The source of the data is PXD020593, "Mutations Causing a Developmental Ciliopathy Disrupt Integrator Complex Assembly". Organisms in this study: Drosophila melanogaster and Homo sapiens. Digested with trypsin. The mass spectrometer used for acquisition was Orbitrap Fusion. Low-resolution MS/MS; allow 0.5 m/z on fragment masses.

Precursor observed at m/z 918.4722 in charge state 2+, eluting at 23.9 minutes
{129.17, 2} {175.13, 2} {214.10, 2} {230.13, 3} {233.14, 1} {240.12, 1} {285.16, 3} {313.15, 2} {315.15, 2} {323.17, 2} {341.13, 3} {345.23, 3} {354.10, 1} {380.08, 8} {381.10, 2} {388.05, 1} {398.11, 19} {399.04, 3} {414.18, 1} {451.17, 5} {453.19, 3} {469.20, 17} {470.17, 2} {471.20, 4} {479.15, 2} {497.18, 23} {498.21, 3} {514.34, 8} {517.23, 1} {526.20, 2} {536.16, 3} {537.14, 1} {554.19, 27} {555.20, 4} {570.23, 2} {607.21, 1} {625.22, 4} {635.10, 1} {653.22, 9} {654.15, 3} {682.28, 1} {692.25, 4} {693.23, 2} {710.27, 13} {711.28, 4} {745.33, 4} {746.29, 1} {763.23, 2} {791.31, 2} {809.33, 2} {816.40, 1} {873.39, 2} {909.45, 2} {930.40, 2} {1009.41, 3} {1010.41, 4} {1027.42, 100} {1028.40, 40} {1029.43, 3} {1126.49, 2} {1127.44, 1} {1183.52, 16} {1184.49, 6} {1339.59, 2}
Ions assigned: 175.13 (y1+); 323.17 (b3-H2O+); 341.13 (b3+); 345.23 (y3+); 380.08 (b4-H2O+); 398.11 (b4+); 399.04 (b4+ 13C); 469.20 (a5+); 479.15 (b5-H2O+); 497.18 (b5+); 498.21 (b5+ 13C); 514.34 (y12++); 517.23 (y5+); 526.20 (a6+); 536.16 (b6-H2O+); 554.19 (b6+); 555.20 (b6+ 13C); 625.22 (a7+); 653.22 (b7+); 654.15 (b7+ 13C); 692.25 (b8-H2O+); 710.27 (b8+); 711.28 (b8+ 13C); 745.33 (y8+); 746.29 (y8+ 13C); 791.31 (b9-H2O+); 809.33 (b9+); 816.40 (y9+); 930.40 (y11+); 1009.41 (y12-H2O+); 1010.41 (y12-NH3+); 1027.42 (y12+); 1028.40 (y12+ 13C); 1126.49 (y13+); 1127.44 (y13+ 13C); 1183.52 (y14+); 1184.49 (y14+ 13C)
Putative IDs:
* [Gln->pyro-Glu]-QQTGVGVGVPGGAGGNTAGLR	99%
Molecular formula: C76H126N26O27 | Explained intensity: 87% | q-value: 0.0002 | Measured neutral mass: 1834.930 Da